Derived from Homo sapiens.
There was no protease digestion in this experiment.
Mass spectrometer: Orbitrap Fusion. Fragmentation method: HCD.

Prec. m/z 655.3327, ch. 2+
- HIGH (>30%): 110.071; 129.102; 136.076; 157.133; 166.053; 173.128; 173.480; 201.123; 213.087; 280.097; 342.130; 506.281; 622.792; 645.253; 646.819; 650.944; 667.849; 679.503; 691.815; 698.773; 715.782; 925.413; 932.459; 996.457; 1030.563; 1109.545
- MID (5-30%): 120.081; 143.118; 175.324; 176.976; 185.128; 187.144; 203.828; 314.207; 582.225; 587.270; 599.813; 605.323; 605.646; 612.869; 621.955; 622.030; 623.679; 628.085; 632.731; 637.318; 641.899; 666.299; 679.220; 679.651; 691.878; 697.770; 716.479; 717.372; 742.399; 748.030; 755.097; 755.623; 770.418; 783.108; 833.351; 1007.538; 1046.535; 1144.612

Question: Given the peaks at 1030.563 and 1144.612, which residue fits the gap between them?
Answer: The step is 114.049; asparagine (N) has residue mass 114.043 and matches it.

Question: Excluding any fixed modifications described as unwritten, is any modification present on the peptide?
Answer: Yes, modified as follows: oxidation on M11.

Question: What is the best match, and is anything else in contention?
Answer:
- SLIANDRFINM[Oxidation]: very strong

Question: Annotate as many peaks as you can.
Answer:
* 120.081 = F immonium
* 166.053 = y_1
* 173.128 = a_2
* 201.123 = b_2
* 280.097 = y_2
* 314.207 = b_3
* 646.819 = parent-NH3++
* 770.418 = b_7
* 925.413 = y_7
* 932.459 = y_8-CH4SO
* 996.457 = y_8
* 1030.563 = b_9
* 1109.545 = y_9
* 1144.612 = b_10

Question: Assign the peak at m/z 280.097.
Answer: The ion y_2 gives the peak at m/z 280.097; it corresponds to the last 2 residues (NM), charge 1+.

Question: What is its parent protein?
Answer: Exportin-T (XPOT, O43592), residues 219 to 229.